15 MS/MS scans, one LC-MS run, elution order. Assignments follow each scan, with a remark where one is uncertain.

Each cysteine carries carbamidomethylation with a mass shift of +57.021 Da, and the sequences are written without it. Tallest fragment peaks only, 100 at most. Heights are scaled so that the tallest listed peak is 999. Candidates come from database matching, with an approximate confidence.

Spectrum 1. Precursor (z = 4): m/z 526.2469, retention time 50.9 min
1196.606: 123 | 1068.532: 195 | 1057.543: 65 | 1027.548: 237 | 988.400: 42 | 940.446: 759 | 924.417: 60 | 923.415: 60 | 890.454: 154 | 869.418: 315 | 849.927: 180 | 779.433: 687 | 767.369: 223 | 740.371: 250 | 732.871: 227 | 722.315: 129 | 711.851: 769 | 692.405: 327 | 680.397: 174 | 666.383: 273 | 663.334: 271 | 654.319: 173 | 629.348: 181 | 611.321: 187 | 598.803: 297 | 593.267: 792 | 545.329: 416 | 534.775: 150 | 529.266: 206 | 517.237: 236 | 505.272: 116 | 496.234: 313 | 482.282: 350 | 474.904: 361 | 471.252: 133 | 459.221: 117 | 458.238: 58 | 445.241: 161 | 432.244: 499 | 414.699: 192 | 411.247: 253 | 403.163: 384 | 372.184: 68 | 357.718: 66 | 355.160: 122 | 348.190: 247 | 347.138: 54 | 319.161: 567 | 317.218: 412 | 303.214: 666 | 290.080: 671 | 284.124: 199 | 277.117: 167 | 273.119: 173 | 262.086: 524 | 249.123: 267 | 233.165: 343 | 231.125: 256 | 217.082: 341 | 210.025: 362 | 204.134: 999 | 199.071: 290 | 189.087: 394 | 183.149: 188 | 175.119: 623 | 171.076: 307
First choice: CEIFEPEGAKAEEEAHVR via the M+1 peak, probability 99%
Peak labels: {"y1": 175.119, "a2": 262.086, "internal-PEG": 284.124, "b2": 290.080, "internal-PEGA": 355.160, "b3": 403.163, "y3": 411.247, "y13+++": 474.904, "y4": 482.282, "y9++": 534.775, "y11++": 598.803, "y5": 611.321, "y12-H2O++": 654.319, "y12++": 663.334, "y13++": 711.851, "y6": 740.371, "y14-H2O++": 767.369, "y7": 869.418, "y8-NH3": 923.415, "y8-NH3 M+1": 924.417, "y8": 940.446, "y9": 1068.532, "y11": 1196.606}

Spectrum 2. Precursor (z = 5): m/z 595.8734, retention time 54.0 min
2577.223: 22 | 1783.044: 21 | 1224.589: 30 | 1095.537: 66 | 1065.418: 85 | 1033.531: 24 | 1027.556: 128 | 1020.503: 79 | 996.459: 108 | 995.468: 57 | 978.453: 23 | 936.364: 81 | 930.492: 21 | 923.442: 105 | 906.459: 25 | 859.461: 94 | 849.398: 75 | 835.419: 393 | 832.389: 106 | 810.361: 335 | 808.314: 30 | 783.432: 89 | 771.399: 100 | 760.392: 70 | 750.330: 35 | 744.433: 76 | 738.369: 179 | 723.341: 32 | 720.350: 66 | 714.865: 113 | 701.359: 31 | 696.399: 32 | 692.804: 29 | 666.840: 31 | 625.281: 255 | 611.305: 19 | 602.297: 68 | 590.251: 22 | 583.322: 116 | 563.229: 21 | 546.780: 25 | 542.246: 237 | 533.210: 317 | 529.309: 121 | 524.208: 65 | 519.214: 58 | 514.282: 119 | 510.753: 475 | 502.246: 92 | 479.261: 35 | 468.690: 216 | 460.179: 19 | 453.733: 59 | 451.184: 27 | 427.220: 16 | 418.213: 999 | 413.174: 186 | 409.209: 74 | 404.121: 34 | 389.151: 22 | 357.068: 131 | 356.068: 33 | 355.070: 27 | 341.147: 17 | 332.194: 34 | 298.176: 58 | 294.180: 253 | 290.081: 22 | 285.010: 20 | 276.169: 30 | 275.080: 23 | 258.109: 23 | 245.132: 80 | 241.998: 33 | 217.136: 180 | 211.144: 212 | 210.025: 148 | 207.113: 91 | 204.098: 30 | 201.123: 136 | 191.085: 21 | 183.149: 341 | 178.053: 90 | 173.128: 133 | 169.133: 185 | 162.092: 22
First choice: GSHSHGMGGQEIVTVNCEVFEN(+0.98)ENSKK, probability 30%; GSHSHGMGGQEIVTVNCEVFENEN(+0.98)SKK, probability 30%
The doubt is over which residue is modified.
Peak labels, assuming the first: {"b10-NH3++": 460.179, "b10++": 468.690, "b11-H2O++": 524.208, "b11++": 533.210, "b6": 563.229, "y11++": 692.804, "y6": 720.350, "y18+++": 723.341, "b9": 808.314, "y7": 849.398, "b10": 936.364, "y8-H2O": 978.453, "y8": 996.459, "b11": 1065.418, "y9": 1095.537, "y10": 1224.589}

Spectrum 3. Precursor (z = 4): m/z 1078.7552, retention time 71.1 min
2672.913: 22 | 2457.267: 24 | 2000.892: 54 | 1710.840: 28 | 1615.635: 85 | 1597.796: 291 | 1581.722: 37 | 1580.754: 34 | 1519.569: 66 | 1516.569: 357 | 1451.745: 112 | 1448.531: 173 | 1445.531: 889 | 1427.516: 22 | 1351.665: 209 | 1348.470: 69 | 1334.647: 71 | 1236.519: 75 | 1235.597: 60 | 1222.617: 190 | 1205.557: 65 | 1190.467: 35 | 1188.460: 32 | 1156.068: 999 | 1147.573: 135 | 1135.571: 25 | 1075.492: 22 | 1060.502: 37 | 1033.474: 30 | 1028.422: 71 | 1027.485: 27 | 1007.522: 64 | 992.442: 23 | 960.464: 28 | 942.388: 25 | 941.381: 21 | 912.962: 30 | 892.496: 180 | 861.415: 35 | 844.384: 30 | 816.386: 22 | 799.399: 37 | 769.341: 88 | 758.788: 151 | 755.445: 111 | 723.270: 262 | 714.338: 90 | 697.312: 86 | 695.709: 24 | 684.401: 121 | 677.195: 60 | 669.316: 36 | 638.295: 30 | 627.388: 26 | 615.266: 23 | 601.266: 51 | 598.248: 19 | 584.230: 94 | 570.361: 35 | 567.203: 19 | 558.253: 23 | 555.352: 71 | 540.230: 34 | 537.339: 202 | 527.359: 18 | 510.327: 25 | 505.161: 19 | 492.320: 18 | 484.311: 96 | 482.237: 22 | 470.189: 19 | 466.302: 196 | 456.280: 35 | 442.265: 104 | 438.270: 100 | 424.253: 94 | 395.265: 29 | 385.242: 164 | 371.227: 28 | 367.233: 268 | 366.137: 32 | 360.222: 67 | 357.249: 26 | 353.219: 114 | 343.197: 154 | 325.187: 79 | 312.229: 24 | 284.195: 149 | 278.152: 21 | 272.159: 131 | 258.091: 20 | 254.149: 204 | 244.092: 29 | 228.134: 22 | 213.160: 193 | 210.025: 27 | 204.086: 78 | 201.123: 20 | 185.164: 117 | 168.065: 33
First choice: unknown

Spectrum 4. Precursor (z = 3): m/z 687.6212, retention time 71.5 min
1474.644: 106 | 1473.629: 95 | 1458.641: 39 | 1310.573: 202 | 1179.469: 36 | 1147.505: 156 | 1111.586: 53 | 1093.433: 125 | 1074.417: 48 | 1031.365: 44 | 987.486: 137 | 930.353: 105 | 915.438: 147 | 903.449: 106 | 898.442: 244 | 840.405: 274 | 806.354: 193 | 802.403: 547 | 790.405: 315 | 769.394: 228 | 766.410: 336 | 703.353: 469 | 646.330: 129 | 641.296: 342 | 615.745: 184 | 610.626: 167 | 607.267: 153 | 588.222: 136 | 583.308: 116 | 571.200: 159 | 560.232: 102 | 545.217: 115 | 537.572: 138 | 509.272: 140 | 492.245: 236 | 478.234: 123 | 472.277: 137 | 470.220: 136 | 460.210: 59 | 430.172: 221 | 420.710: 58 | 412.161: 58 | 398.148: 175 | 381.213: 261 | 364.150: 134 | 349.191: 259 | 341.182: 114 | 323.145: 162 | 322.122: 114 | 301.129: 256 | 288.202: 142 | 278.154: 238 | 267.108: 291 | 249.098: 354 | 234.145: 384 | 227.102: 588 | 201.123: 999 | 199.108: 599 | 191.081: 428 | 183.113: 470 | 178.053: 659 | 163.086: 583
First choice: (+43.01)-FMEHYYCFHGHQFSK, probability 90%
Peak labels: {"a1": 163.086, "b1": 191.081, "y2": 234.145, "b2": 322.122, "internal-GHQ": 323.145, "y3": 381.213, "internal-MEH": 398.148, "internal-EHY-H2O": 412.161, "y7++": 420.710, "internal-EHY": 430.172, "y4-NH3": 492.245, "y4": 509.272, "y12+++": 537.572, "a4": 560.232, "b4": 588.222, "y5": 646.330, "y6": 703.353, "y7": 840.405, "y8": 987.486, "y9": 1147.505, "y10": 1310.573, "y11": 1473.629, "y11 M+1": 1474.644}

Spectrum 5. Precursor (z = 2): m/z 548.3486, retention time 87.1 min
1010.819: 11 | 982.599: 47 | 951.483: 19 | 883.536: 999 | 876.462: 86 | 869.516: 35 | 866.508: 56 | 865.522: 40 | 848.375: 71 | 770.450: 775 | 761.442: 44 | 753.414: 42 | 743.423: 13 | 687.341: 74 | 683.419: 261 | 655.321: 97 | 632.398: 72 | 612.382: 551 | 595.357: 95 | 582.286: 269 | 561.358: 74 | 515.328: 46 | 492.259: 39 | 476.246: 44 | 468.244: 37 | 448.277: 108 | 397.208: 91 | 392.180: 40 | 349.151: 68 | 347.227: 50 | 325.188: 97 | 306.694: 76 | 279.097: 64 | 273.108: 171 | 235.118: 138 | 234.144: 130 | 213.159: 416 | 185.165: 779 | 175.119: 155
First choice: LVLSAPNLLR, probability 99%
Peak labels: {"y1": 175.119, "a2": 185.165, "b2": 213.159, "y5++": 306.694, "internal-PNL": 325.188, "y4": 515.328, "y5-NH3": 595.357, "y5": 612.382, "y6": 683.419, "y7": 770.450, "y8-H2O": 865.522, "y8-NH3": 866.508, "y8": 883.536, "y9": 982.599}

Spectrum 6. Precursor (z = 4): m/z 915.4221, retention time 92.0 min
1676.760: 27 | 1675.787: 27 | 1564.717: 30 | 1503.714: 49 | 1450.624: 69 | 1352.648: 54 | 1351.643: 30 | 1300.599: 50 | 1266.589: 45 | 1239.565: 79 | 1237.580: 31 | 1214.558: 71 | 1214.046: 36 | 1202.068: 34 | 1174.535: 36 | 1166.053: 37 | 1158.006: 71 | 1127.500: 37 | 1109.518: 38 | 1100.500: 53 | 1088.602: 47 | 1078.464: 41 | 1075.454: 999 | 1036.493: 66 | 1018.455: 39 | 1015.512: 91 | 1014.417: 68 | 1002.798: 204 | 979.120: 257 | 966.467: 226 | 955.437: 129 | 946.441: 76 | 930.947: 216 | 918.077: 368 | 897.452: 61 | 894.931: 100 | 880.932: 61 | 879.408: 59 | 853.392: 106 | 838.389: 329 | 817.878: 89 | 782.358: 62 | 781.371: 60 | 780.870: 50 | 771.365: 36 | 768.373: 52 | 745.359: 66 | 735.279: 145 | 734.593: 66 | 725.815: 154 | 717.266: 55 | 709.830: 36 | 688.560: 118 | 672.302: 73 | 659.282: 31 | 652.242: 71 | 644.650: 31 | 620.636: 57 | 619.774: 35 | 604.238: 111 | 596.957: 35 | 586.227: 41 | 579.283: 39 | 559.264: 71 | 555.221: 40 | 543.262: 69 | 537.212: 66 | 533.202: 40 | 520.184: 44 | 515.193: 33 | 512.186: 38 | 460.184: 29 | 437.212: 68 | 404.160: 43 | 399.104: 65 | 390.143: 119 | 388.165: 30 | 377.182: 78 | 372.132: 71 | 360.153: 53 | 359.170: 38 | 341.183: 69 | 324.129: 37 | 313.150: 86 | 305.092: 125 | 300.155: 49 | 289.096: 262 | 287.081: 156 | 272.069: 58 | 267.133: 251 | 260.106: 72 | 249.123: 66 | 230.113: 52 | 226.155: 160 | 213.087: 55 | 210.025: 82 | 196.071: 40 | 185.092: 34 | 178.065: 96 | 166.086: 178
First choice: GSCVEAMKPDPKPDGLSEHYDIHADIAAVCQTF, probability 90%
Peak labels: {"y1": 166.086, "y2-H2O": 249.123, "y2": 267.133, "b3-H2O": 287.081, "internal-VEA": 300.155, "b3": 305.092, "internal-HAD": 324.129, "internal-KPD": 341.183, "internal-CQT-H2O": 372.132, "y3-H2O": 377.182, "internal-VCQ": 388.165, "internal-CQT": 390.143, "b4": 404.160, "internal-DIHA": 437.212, "internal-CVEA": 460.184, "b5-H2O": 515.193, "b5": 533.202, "y4-H2O": 537.212, "y4": 555.221, "b6-H2O": 586.227, "b6": 604.238, "b7-H2O": 717.266, "b7": 735.279, "y31++++": 879.408, "b19++": 1018.455, "b10": 1075.454, "b22++": 1214.046, "y11-H2O": 1214.558, "b12": 1300.599}

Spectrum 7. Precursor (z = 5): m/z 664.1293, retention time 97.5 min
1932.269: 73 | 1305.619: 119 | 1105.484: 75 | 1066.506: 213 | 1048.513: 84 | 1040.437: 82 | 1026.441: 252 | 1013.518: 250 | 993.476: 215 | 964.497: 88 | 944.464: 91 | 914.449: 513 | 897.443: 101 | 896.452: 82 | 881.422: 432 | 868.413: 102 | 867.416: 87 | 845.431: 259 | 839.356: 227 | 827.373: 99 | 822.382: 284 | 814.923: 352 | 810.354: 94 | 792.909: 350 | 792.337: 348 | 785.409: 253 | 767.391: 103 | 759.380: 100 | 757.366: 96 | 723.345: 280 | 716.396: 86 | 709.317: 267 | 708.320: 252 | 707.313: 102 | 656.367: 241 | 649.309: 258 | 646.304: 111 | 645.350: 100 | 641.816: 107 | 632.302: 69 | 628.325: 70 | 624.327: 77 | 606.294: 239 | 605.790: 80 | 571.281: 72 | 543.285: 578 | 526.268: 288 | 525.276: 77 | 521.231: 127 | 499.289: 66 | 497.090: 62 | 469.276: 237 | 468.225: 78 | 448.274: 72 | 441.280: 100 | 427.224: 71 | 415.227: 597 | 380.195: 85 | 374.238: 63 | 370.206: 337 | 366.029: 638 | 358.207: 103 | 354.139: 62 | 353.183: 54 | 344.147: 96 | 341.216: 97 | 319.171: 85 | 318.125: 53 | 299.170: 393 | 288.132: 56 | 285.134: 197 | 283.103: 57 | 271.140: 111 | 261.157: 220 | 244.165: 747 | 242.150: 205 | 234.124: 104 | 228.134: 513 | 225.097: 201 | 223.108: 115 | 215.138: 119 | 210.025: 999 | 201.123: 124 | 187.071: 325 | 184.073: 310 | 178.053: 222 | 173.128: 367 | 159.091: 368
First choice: VQAAVGPMTESLGEGQGQAAKDYIEELQGNPK via the M+1 peak, probability 85%
Peak labels: {"b2": 228.134, "internal-AAV": 242.150, "y2": 244.165, "internal-QAA": 271.140, "b3": 299.170, "b4-NH3": 353.183, "y3": 358.207, "b4": 370.206, "y4": 415.227, "a5": 441.280, "b5": 469.276, "y5-NH3": 526.268, "y5": 543.285, "y18+++": 649.309, "y6": 656.367, "y7-H2O": 767.391, "y7": 785.409, "y8-H2O": 896.452, "y8": 914.449, "y20++": 1066.506, "y11": 1305.619}

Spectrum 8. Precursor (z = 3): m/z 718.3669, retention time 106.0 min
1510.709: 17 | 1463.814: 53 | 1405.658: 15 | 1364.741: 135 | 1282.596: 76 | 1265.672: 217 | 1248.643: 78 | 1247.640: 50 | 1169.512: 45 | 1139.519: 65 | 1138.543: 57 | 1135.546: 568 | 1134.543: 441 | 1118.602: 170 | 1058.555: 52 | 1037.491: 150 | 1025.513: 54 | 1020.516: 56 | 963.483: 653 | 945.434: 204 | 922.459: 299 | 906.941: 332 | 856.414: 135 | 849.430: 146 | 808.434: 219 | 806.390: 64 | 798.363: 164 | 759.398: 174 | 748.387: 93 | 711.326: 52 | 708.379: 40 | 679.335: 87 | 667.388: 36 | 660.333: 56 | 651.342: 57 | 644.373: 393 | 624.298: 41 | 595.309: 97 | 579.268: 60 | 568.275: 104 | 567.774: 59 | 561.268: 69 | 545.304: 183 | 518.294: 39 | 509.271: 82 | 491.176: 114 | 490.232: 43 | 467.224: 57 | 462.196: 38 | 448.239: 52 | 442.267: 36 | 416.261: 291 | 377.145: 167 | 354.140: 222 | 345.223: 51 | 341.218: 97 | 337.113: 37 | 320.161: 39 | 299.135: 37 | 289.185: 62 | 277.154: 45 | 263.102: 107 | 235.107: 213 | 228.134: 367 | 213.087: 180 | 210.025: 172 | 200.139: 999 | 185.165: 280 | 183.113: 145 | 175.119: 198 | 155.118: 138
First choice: no peptide assigned

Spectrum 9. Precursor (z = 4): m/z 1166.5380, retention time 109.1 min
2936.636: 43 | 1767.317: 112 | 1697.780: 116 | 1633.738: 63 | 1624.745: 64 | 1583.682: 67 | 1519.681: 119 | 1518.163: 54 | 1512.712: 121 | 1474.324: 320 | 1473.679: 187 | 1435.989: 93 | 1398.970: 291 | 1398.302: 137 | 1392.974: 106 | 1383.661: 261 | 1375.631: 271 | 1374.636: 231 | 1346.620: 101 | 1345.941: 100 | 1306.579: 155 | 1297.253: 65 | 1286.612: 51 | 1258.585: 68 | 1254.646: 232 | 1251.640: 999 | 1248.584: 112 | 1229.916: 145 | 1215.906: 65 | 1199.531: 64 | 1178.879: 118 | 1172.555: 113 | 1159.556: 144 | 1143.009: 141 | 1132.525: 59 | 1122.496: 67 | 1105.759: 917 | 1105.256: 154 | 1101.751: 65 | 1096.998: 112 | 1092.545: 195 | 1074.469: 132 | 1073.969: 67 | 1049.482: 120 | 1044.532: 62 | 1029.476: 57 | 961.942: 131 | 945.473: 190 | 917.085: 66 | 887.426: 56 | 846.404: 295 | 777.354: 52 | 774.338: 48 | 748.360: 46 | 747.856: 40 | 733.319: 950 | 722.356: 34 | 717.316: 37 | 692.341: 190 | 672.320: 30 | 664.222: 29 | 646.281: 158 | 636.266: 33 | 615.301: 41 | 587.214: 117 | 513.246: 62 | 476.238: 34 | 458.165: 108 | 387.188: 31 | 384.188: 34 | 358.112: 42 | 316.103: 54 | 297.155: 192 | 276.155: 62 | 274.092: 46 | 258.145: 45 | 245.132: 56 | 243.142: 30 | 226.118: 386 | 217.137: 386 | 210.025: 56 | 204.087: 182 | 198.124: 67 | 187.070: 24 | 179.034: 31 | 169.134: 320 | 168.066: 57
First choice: IMPQASFDQLHMVSETVHDVLHACCKDEPGHFVLPCAEEK via the M+1 peak, probability 55%; IMPQ(+0.98)ASFDQLHMVSETVHDVLHACCKDEPGHFVLPCAEEK, probability 15%; IMPQASFDQ(+0.98)LHMVSETVHDVLHACCKDEPGHFVLPCAEEK, probability 15%
Peak labels, assuming the first: {"a2": 217.137, "b2": 245.132, "y2-H2O": 258.145, "y2": 276.155, "internal-PQA": 297.155, "internal-PQAS": 384.188, "y3-H2O": 387.188, "y4": 476.238, "internal-PCAEE": 587.214, "y10++": 615.301, "y5": 636.266, "internal-PQASFD": 646.281, "y12++": 692.341, "y6": 733.319, "y13-H2O++": 747.856, "y13-NH3++": 748.360, "y7": 846.404, "y8": 945.473, "y18++": 1073.969, "y18++ M+1": 1074.469, "y9": 1092.545, "y38++++": 1105.256, "y21++": 1248.584, "b22++": 1258.585, "y11": 1286.612, "y23++": 1374.636, "y12": 1383.661, "y36+++": 1398.302, "y13": 1512.712, "y29++": 1697.780}

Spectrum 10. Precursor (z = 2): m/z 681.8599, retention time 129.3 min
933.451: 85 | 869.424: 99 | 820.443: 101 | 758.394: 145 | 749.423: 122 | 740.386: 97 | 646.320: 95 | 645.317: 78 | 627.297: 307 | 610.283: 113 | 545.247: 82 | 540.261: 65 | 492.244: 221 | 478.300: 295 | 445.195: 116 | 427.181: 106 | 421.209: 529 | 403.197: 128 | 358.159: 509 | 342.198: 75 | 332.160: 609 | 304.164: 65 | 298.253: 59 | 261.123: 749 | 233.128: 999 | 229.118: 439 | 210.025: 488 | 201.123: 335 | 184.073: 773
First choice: IDELSSLIAPYAA, probability 98%
Peak labels: {"a2": 201.123, "b2": 229.118, "internal-APY": 332.160, "b3": 358.159, "y4-H2O": 403.197, "y4": 421.209, "internal-DELS": 445.195, "y5": 492.244, "b5-H2O": 540.261, "b6-H2O": 627.297, "b6": 645.317, "b7-H2O": 740.386, "b7": 758.394}

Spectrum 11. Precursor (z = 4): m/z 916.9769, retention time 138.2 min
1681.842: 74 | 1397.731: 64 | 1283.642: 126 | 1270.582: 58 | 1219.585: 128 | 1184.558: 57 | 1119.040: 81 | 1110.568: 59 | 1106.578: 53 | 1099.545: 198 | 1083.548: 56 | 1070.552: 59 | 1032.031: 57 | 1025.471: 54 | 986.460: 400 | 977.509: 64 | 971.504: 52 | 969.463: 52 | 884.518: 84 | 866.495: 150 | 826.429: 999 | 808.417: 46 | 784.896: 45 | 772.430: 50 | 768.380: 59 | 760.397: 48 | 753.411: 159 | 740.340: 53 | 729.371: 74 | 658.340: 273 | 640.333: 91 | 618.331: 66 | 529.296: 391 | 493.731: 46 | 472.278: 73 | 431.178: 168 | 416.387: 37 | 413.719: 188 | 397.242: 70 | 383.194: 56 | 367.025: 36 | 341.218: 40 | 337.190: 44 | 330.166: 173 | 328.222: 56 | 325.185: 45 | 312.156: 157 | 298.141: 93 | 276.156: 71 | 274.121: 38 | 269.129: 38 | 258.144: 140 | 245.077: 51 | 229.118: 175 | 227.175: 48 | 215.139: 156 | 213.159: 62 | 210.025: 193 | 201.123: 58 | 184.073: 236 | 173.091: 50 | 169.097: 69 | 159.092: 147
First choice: IDTIVQTLLVEAEGTQETVSHNALLCPAEGPVEK via the M+3 peak, probability 80%; IDTIVQTLLVEAEGTQETVSHN(+0.98)ALLCPAEGPVEK via the M+2 peak, probability 10%
The extra dalton could be deamidation or an isotope peak.
Peak labels, assuming the first: {"internal-PA": 169.097, "a2": 201.123, "internal-IV": 213.159, "internal-TI": 215.139, "internal-LL": 227.175, "b2": 229.118, "y2-H2O": 258.144, "internal-LC": 274.121, "y2": 276.156, "internal-PAE": 298.141, "b3-H2O": 312.156, "internal-TLL": 328.222, "b3": 330.166, "internal-IVQ": 341.218, "internal-EGPV": 383.194, "y8++": 413.719, "y4": 472.278, "y9++": 493.731, "y5": 529.296, "y6-H2O": 640.333, "y6": 658.340, "y7": 729.371, "b7-H2O": 753.411, "y8-H2O": 808.417, "y8": 826.429, "b8-H2O": 866.495, "b8": 884.518, "y9": 986.460, "y10": 1099.545, "y21++": 1119.040, "y12": 1283.642, "y13": 1397.731}

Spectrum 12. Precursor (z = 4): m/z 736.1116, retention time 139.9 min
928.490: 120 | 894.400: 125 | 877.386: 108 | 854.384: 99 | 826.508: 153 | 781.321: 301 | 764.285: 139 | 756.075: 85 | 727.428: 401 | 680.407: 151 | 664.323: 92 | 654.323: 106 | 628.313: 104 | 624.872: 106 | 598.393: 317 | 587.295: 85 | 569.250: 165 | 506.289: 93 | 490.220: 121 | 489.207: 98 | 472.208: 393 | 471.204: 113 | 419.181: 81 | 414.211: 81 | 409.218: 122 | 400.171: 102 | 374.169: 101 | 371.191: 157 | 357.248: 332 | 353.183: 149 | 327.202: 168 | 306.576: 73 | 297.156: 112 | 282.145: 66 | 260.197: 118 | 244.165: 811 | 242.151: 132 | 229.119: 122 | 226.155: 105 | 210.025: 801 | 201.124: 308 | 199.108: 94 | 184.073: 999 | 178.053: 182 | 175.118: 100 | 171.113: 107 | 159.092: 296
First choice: TDTYNWLLCPTGVTMTEEVELQLPK via the M+3 peak, probability 90%
Peak labels: {"immonium W": 159.092, "y2-H2O": 226.155, "y2": 244.165, "internal-ELQ-H2O": 353.183, "y3": 357.248, "internal-ELQ": 371.191, "internal-NWL": 414.211, "y5": 598.393, "y6": 727.428, "b6-NH3": 764.285, "b6": 781.321, "y7": 826.508, "b7-NH3": 877.386, "b7": 894.400}

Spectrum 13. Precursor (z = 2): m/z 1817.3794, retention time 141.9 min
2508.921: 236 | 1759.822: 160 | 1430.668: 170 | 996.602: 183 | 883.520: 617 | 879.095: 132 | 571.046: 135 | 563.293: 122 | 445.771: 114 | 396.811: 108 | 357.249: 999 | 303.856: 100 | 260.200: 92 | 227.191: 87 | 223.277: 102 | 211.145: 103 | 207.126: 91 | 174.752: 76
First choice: GLMTNTDNEVFAHYIFMDNEFFLPTATGVPLK via the M+1 peak, probability 55%
Peak labels: {"internal-LP": 211.145, "y2": 260.200, "y3": 357.249, "y9": 883.520, "y10": 996.602}

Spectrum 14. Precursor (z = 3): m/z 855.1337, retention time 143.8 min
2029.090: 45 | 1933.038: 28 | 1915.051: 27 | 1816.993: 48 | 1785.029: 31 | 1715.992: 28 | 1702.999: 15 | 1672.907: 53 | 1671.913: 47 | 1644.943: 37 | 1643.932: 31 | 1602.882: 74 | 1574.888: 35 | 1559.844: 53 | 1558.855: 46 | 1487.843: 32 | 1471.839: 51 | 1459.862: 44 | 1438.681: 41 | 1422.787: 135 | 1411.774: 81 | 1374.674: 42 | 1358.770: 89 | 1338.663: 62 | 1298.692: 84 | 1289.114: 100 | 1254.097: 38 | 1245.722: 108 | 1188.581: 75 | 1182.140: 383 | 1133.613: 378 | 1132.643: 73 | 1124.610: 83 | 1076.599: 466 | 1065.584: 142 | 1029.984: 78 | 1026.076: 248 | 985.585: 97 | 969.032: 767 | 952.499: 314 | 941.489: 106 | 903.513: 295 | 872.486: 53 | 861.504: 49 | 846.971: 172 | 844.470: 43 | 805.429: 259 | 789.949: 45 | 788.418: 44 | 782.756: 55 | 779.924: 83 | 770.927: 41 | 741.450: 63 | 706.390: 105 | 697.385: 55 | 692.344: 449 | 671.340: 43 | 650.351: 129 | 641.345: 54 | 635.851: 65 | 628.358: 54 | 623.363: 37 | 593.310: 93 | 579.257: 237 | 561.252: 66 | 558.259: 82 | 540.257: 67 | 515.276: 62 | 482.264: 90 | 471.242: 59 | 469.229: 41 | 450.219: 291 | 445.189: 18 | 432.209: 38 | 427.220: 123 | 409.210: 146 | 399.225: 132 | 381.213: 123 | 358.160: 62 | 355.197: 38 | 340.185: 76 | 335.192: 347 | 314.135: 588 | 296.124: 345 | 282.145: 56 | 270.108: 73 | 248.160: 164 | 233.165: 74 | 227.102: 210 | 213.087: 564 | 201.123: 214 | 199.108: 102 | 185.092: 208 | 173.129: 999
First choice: SLPDTIMLNRPFLLFILEDSTK, probability 98%
Peak labels: {"a2": 173.129, "internal-PD-CO": 185.092, "b2": 201.123, "internal-PD": 213.087, "y2": 248.160, "internal-PDT-H2O": 296.124, "internal-PDT": 314.135, "y3": 335.192, "internal-LED": 358.160, "internal-LPDT": 427.220, "y4-H2O": 432.209, "y4": 450.219, "internal-ILED": 471.242, "internal-MLNR": 515.276, "internal-PDTIM": 558.259, "y5-H2O": 561.252, "y5": 579.257, "internal-PDTIML": 671.340, "y6": 692.344, "y13++": 789.949, "y7": 805.429, "y14++": 846.971, "y15++": 903.513, "y8": 952.499, "y16++": 969.032, "y9": 1065.584, "y19-H2O++": 1124.610, "y19++": 1133.613, "y20++": 1182.140, "y12": 1422.787}

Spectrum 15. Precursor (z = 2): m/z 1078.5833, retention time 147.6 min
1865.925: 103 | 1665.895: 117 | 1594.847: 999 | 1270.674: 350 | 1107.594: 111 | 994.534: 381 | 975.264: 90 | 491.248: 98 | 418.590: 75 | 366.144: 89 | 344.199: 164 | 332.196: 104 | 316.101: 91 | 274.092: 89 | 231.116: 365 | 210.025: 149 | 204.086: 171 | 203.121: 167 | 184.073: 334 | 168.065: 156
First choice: MVLFAPNIYILNYLQSTR, probability 90%
Peak labels: {"a2": 203.121, "b2": 231.116, "internal-LFA": 332.196, "b3": 344.199, "y4": 491.248, "y8": 994.534, "y9": 1107.594, "y10": 1270.674, "y13": 1594.847, "b14": 1665.895}

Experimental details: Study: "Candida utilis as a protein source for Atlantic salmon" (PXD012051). The specimen is from Salmo salar. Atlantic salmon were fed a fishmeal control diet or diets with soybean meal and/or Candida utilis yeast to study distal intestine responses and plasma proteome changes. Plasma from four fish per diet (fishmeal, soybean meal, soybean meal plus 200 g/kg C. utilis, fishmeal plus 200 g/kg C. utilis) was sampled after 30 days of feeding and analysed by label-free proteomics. Peptides were produced with trypsin as the protease. Data were collected on Q Exactive.